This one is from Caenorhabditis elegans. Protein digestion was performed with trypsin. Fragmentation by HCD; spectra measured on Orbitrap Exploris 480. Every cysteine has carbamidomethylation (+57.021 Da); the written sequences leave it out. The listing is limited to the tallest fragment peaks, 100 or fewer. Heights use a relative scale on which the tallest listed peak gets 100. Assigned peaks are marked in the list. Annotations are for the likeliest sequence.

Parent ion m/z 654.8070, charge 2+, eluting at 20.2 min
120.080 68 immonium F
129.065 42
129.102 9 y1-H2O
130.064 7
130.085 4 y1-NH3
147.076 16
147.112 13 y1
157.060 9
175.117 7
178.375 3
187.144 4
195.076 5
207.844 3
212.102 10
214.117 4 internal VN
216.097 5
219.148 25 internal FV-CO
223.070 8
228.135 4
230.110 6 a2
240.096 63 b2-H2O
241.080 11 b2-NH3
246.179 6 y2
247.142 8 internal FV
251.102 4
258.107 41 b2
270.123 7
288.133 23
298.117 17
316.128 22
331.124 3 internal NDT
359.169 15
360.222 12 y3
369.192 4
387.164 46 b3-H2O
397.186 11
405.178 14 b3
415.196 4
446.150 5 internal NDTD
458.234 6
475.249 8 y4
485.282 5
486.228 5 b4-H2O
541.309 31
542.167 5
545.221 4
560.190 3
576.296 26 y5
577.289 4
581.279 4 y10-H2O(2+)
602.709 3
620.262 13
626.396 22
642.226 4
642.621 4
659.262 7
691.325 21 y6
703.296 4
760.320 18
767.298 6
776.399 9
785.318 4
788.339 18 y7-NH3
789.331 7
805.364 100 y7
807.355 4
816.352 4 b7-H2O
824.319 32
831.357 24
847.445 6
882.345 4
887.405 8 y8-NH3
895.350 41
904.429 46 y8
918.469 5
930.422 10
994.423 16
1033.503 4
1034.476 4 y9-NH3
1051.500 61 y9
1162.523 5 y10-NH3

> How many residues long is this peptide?
Length: 11 residues.

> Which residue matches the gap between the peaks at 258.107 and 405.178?
For a gap of 147.071, the match is phenylalanine (F), with residue mass 147.068.

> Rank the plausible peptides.
EQFVNDTDNVK
How sure: 0.99

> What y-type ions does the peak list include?
y1, y2, y3, y4, y5, y6, y7, y8 and y9.

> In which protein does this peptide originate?
SWI/SNF chromatin remodeling complex subunit swsn-7 (swsn-7, Q09441), residues 833 to 843.